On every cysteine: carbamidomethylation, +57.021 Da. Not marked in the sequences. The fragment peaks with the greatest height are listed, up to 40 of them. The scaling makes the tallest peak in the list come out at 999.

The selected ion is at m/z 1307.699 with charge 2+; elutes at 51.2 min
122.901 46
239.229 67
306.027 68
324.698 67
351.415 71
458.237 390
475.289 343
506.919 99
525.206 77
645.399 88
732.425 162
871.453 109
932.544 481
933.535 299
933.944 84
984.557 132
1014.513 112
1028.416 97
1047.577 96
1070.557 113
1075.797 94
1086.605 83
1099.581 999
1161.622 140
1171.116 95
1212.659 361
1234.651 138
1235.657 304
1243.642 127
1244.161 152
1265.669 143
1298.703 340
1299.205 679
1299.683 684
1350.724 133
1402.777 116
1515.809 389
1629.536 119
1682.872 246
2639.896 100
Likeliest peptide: SRVDLSNVLDLHAFDSLSGISLQK [99%]
PTMs: none; Molecular formula: C114H188N32O38; Calculated mass: 2613.3762 Da; Matched intensity: 63%; Backbone bonds with an ion: 12 of 23; Neutral mass: 2613.383 Da
Fragment ions: 1099.58 b10, 1299.21 p-NH3++, 932.54 y9, 458.24 b4, 1515.81 y14, 1212.66 b11, 475.29 y4, 1298.70 p-H2O++, 1682.87 b15, 732.43 y7, 1265.67 y12, 1161.62 b22-H2O++, 1234.65 b23++, 984.56 b9, 1070.56 b20++, 871.45 b8, 1047.58 y10, 645.40 y6

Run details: Origin (species): Homo sapiens. The digestion used trypsin. Dissociation method: HCD.